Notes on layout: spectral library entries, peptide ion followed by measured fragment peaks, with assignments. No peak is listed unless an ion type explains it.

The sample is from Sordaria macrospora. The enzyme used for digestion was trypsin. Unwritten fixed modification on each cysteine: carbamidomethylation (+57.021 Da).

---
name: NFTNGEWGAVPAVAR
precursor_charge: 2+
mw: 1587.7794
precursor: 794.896
x: [120.081,169.097,172.073,175.119,234.123,245.092,246.156,262.119,268.165,273.118,325.188,339.204,345.156,363.167,402.161,496.286,513.314,517.206,612.383,683.424,740.442,926.523,1055.557,1112.587,1113.590,1226.630,1327.681]
ab: [201,31,36,115,406,57,129,293,29,60,44,60,94,106,51,76,1000,40,257,179,922,839,88,306,311,123,74]
label: ["Imm-F","PA internal","NG internal","y1","a2","b2-NH3","y2","b2","AVP internal","TNG internal","GAVP internal","AVPA internal","b3-H2O","b3","TNGE internal","y5-NH3","y5","b5-NH3","y6","y7","y8","y9","y10","y11","y11 isotope","y12","y13"]
How sure: firm